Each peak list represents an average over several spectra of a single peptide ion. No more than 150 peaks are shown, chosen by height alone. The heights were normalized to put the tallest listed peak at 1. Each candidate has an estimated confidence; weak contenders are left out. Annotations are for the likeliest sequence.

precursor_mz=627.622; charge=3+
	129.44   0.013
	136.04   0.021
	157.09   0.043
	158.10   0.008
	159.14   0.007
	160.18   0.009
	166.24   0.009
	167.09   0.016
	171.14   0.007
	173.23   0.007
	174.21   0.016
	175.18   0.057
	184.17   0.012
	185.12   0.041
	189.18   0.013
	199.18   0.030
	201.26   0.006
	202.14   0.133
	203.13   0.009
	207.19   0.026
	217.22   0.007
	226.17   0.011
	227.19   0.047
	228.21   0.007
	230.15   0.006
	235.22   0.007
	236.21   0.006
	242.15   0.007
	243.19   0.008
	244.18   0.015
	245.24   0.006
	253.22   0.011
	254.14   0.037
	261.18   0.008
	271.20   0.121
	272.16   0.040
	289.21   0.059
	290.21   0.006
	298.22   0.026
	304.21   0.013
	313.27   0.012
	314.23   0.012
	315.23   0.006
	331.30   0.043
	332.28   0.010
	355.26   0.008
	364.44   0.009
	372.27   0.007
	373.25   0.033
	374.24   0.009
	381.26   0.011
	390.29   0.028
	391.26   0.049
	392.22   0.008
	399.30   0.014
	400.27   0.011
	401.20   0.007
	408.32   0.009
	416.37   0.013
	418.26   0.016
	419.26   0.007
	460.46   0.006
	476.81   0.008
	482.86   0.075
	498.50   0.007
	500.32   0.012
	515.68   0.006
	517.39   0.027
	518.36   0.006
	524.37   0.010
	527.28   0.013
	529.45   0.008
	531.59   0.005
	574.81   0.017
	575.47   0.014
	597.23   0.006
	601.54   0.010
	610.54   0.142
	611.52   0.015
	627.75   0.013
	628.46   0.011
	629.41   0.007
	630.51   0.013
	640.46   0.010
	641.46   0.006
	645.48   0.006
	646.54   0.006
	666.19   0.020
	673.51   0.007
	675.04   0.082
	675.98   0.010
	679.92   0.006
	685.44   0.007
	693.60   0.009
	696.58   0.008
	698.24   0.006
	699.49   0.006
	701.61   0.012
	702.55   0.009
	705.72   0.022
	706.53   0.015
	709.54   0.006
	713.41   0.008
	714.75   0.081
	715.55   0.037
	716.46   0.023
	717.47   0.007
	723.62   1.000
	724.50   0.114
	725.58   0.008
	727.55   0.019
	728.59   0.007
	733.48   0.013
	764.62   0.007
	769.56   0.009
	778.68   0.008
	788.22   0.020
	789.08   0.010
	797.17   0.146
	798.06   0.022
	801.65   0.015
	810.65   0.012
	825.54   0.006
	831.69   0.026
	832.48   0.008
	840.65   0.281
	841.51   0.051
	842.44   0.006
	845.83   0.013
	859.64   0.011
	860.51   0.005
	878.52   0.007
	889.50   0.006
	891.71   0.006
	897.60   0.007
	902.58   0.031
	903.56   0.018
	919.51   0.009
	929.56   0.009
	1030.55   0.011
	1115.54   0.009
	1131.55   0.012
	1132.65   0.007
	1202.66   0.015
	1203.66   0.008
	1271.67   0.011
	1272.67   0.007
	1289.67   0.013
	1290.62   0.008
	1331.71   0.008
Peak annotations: 157.09 [y1-H2O], 175.18 [y1], 185.12 [b2-NH3], 202.14 [b2], 271.20 [b3-H2O], 289.21 [b3], 331.30 [y2], 482.86 [y12+++], 517.39 [y4], 518.36 [y4 isotope], 610.54 [y10++], 675.04 [y11++], 714.75 [y12-H2O++ or y12-NH3++], 723.62 [y12++], 797.17 [y13++], 840.65 [y14++], 902.58 [y7-NH3], 903.56 [y7-NH3 isotope]
Top candidate: SNSFPEATQWSEGERR (prob. 0.99)
PTMs: none | Theoretical neutral mass: 1879.8449 Da | Matched intensity: 58% | Backbone bonds with an ion: 8 of 15

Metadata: Species sampled: Zea mays. Method used for fragmentation: HCD. Fragments were measured at unit resolution, so match them within 0.5 m/z.